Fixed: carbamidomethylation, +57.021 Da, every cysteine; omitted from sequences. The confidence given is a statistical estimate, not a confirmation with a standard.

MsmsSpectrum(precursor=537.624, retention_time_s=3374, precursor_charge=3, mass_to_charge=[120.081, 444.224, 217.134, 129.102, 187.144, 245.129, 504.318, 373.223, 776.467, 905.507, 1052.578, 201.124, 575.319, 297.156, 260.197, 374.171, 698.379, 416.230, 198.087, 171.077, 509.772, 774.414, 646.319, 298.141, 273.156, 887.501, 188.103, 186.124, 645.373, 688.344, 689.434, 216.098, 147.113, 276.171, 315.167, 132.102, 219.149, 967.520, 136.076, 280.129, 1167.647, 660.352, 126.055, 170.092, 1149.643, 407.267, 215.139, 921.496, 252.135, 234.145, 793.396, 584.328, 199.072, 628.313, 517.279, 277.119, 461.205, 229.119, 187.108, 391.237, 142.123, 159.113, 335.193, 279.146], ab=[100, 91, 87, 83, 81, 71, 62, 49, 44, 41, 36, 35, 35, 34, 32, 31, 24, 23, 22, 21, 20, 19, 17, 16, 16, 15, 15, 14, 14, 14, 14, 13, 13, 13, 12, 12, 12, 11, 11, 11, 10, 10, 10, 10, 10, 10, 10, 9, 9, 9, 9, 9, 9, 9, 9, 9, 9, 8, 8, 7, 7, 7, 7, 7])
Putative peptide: QSVFPFESGKPFKI (99%)
PTMs: none
Molecular formula: C78H115N17O20
Monoisotopic mass: 1609.8504 Da
Intensity explained: 64%
Protein match: Galectin-3 (LGALS3, P17931)
Protein positions: 187-200
Organism: Homo sapiens
Measured neutral mass: 1609.850 Da
Order not fixed by the main ion series: Q1-S2, G9-K10
Marked peaks:
120.081 Imm-F
132.102 y1
159.113 internal-SV-CO
186.124 internal-GK
187.108 internal-SV
188.103 a2
198.087 b2-H2O
199.072 b2-NH3
216.098 b2
217.134 internal-FP-CO
245.129 internal-FP
260.197 y2
273.156 internal-SGK
276.171 internal-FK
277.119 internal-FE
297.156 b3-H2O
298.141 b3-NH3
315.167 b3
373.223 internal-KPF
374.171 internal-PFE
407.267 y3
444.224 b4-H2O
461.205 internal-PFES
504.318 y4
575.319 y10²⁺
646.319 internal-PFESGK
688.344 b6-H2O
689.434 y6
776.467 y7
887.501 y8-H2O
905.507 y8
1052.578 y9

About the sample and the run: Sample source (organism): Homo sapiens. Sample details: clinical group: histologically normal; time: adult; material: monocytes; extract: basic reversed-phase peptide fractionation; method: basic reversed-phase fractionation, LTQ Orbitrap Elite; fraction: 02. Fragmentation = HCD.